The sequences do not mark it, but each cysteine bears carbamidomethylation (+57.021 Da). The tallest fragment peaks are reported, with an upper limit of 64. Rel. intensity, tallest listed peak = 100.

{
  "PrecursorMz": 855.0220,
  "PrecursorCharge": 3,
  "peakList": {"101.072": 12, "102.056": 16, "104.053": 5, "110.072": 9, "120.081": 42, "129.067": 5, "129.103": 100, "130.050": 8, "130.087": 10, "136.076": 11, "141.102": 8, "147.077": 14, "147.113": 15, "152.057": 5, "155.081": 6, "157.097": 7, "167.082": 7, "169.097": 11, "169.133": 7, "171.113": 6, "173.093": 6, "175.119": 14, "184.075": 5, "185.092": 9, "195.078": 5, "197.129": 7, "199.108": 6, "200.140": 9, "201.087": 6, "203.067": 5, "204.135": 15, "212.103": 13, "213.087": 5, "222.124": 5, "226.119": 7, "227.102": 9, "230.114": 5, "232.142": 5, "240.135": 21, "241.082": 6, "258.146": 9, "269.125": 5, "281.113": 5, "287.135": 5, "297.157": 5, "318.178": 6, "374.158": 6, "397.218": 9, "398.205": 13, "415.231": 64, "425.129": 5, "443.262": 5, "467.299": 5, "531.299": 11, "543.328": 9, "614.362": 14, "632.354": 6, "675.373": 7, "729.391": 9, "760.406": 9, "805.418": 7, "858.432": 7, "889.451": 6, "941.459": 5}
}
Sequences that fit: {"KLM(+15.99)AATQEES(+79.97)DEEM(+15.99)EDAKPNGK": 0.98}
Modified residues: oxidation on M3, phosphorylation on S10 and oxidation on M14
Elemental formula: C99H164N27O46PS2
Calculated monoisotopic mass: 2562.0503 Da
Precursor mass error: -2.4 ppm
Intensity explained: 50%
Backbone bonds with an ion: 12 of 21
Protein match: FK506-binding protein 4 (fkr-4, Q7SCN0)
Residues: 115-136
Marked peaks: imm Q 101.072 | imm E 102.056 | imm M 104.053 | y1-H2O 129.103 | y1-NH3 130.087 | y1 147.113 | y2 204.135 | b4-NH3++ 222.124 | int PNG 269.125 | y3 318.178 | y4-H2O 397.218 | y4-NH3 398.205 | y4 415.231 | b5-CH4SO 467.299 | b5 531.299 | y5 543.328 | y6 614.362 | b6 632.354 | y7 729.391 | b7 760.406 | y8 858.432 | b8 889.451

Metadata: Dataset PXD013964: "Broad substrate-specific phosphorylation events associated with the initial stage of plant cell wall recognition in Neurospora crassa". The sample was taken from Neurospora crassa. Proteins were cut into peptides with trypsin. Note that the instrument was Q Exactive.